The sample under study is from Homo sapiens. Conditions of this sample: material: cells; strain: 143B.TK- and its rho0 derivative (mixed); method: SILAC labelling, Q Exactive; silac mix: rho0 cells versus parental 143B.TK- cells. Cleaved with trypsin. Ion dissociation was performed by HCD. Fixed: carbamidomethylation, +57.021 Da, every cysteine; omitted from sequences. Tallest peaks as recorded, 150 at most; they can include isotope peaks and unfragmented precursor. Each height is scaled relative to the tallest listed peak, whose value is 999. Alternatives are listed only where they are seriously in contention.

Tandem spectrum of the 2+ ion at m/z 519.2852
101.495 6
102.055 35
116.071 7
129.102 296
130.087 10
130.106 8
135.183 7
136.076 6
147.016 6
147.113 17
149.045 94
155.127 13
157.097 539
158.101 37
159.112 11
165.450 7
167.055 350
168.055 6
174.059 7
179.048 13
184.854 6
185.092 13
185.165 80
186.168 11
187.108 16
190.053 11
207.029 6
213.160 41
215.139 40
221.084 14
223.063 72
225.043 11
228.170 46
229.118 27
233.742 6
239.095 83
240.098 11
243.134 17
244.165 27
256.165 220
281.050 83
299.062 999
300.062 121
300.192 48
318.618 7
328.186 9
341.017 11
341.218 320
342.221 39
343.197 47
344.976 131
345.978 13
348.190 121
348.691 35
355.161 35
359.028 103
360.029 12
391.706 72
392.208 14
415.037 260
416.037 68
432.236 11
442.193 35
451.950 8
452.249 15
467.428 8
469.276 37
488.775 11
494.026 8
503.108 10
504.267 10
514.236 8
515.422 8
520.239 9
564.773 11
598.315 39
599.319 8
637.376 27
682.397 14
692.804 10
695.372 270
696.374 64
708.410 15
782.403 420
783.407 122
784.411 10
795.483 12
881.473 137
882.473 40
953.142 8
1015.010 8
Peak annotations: 102.055 (Imm-E), 129.102 (a1), 130.087 (y1-NH3), 130.106 (a1+i), 147.113 (y1), 157.097 (b1), 158.101 (b1+i), 159.112 (int VS-CO), 185.092 (int SP), 187.108 (int VS), 228.170 (a2), 244.165 (y2), 256.165 (b2), 341.218 (y3), 342.221 (y3+i), 343.197 (b3), 348.190 (y6^2), 348.691 (y6^2+i), 355.161 (int PEQ), 391.706 (y7^2), 392.208 (y7^2+i), 432.236 (y8-H2O^2), 442.193 (int SPEQ), 452.249 (y4-NH3), 469.276 (y4), 598.315 (y5), 599.319 (y5+i), 695.372 (y6), 696.374 (y6+i), 782.403 (y7), 783.407 (y7+i), 784.411 (y7+2i), 881.473 (y8), 882.473 (y8+i)
Sequences that fit:
  [Carbamyl]-LVSPEQPPK: 99%
Formula: C46H76N12O15 | Calculated monoisotopic mass: 1036.5553 Da | Error: +0.5 ppm | From protein: Band 4.1-like protein 2 (EPB41L2, O43491) | Species: Homo sapiens | Stretches of unproven order: none